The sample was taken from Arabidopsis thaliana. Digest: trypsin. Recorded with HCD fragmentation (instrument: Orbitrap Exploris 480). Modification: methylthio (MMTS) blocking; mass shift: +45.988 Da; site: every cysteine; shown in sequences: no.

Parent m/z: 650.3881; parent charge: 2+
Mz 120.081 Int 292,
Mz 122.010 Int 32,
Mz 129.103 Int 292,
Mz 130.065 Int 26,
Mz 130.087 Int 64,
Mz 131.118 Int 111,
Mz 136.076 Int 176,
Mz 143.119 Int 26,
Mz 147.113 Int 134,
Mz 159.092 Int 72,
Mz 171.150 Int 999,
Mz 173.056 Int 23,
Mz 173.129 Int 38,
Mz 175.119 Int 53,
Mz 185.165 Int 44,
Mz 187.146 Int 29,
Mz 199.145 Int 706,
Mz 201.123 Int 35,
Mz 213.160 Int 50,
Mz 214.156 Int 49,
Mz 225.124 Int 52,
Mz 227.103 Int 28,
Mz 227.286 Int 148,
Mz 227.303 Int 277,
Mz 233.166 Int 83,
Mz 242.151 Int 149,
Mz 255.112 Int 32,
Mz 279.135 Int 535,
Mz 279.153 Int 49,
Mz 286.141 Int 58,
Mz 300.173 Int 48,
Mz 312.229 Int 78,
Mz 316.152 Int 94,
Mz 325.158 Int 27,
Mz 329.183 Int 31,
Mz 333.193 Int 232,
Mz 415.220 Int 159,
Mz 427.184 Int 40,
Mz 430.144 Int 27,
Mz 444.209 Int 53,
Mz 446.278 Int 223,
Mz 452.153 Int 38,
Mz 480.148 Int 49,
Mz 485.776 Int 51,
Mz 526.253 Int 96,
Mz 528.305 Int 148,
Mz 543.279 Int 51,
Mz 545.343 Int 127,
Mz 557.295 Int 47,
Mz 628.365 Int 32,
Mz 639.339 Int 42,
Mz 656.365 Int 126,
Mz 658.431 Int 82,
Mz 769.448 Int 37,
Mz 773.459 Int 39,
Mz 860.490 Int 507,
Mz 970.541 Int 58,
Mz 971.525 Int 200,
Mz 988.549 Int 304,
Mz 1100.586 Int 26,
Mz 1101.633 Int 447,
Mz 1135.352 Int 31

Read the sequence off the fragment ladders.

With a charge of 2+, the precursor at m/z 650.3881 amounts to 1298.762 Da as a neutral molecule.

Stepping through the y ions from the C-terminus, beginning from water plus a proton (19.018):
y1 147.113: +128.095 = K
y2 333.193: +186.080 = W
y3 446.278: +113.085 = L/I
y4 545.343: +99.065 = V
y5 658.431: +113.088 = L/I
y6 773.459: +115.028 = D
y7 860.490: +87.031 = S
y8 988.549: +128.059 = Q
y9 1101.633: +113.084 = L/I
Last y -> MH+ (whole peptide): 198.14 = tentatively V + V

The b-ion series, read from the N-terminus, with a start of 1.007 (one proton):
b2 199.145: +198.138 = tentatively V + V
b3 312.229: +113.084 = L/I

These steps get as far as {198.138}LQSDLVLWK, leaving the gaps open. Each L may be isoleucine.

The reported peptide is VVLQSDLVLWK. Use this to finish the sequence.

- VV: calculated 198.137, observed 198.138
The whole peptide comes to 1298.760 Da, against 1298.762 measured.

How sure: 99%
Fragment assignments:
| m/z | ion |
|---|---|
| 147.113 | y1 |
| 333.193 | y2 |
| 446.278 | y3 |
| 545.343 | y4 |
| 658.431 | y5 |
| 773.459 | y6 |
| 860.490 | y7 |
| 988.549 | y8 |
| 1101.633 | y9 |
| 199.145 | b2 |
| 312.229 | b3 |
| 129.103 | y1-H2O |
| 130.087 | y1-NH3 |
| 970.541 | y8-H2O |
| 971.525 | y8-NH3 |
| 485.776 | y8-H2O++ |
| 171.150 | a2 |
| 185.165 | internal-VL-CO |
| 213.160 | internal-VL |
| 214.156 | internal-LQ-CO |
| 242.151 | internal-LQ |
| 300.173 | internal-LW |
| 316.152 | internal-SDL |
| 329.183 | internal-LQS |
| 415.220 | internal-SDLV |
| 444.209 | internal-LQSD |
| 159.092 | immonium W |